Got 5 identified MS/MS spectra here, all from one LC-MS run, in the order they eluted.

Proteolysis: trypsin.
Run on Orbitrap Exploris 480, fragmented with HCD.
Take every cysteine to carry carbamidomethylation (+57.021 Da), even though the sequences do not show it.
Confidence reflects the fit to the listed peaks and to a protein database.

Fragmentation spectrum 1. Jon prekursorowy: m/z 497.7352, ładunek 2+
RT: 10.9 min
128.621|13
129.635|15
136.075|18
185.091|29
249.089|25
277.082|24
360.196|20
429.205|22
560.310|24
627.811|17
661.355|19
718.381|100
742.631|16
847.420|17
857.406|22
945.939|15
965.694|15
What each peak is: 718.381 is y7; 249.089 is a2; 277.082 is b2; 560.310 is y5; 360.196 is y3; 661.355 is y6; 847.420 is y8
Call: M[+15.9949]EGTTVNAR
Match probability: 0.95
Molecular formula: C38H67N13O16S | Monoisotopic mass: 993.4549 Da | Intensity explained: 56%

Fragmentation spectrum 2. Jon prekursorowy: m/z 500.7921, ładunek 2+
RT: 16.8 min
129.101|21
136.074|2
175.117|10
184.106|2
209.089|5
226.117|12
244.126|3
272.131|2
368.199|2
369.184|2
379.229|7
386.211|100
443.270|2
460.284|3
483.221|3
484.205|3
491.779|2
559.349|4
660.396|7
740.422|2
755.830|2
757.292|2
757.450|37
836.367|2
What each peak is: 757.450 is y7; 226.117 is b2-H2O; 175.117 is y1; 379.229 is y7 2+; 660.396 is y6; 559.349 is y5; 244.126 is b2; 460.284 is y4; 491.779 is precursor-H2O 2+; 443.270 is y8 2+; 740.422 is y7-NH3
Call: DKPTVTALR
Match probability: 0.95
Molecular formula: C43H77N13O14 | Monoisotopic mass: 999.5713 Da | Intensity explained: 38%

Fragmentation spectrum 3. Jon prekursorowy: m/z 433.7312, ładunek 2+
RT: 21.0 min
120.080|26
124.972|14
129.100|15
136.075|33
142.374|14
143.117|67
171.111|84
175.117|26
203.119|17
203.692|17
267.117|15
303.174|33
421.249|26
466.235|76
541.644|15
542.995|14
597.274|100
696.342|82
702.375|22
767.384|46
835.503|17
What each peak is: 597.274 is y5; 171.111 is b2; 696.342 is y6; 466.235 is y4; 143.117 is a2; 767.384 is y7; 303.174 is y3; 136.075 is imm. Y; 175.117 is y1
Call: VAVMYAGR
Match probability: 0.99
Molecular formula: C38H63N11O10S | Monoisotopic mass: 865.4480 Da | Intensity explained: 72%

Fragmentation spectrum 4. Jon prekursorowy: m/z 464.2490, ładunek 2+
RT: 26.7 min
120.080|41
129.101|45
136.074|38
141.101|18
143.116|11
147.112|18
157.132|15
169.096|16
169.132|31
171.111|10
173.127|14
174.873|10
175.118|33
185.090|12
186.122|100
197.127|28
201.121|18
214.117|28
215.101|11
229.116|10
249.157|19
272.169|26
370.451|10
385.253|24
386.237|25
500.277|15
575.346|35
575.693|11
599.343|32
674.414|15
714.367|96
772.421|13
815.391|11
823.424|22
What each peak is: 186.122 is a2; 714.367 is y6; 175.118 is y1; 599.343 is y5; 214.117 is b2; 272.169 is y2; 385.253 is y3; 201.121 is int(DI-CO); 500.277 is y4; 215.101 is int(VD); 229.116 is int(DI)
Call: NVDVDIPR
Match probability: 0.98
Molecular formula: C39H66N12O14 | Monoisotopic mass: 926.4821 Da | Intensity explained: 46%

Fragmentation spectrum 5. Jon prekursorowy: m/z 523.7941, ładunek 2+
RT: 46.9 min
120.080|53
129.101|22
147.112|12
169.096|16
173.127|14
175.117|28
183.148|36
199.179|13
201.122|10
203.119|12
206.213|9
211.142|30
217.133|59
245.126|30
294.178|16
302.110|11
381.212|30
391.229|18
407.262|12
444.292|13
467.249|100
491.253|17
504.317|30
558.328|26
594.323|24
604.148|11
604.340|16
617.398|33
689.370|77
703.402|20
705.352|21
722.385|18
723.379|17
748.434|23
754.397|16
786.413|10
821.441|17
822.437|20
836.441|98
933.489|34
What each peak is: 467.249 is y8 2+; 836.441 is y7; 689.370 is y6; 217.133 is int(PF-CO); 120.080 is imm. F; 183.148 is a2; 933.489 is y8; 211.142 is b2; 245.126 is int(PF); 175.117 is y1; 558.328 is y5; 444.292 is y4
Call: LPFMNVLGR
Match probability: 0.98
Molecular formula: C48H79N13O11S | Monoisotopic mass: 1045.5743 Da | Intensity explained: 54%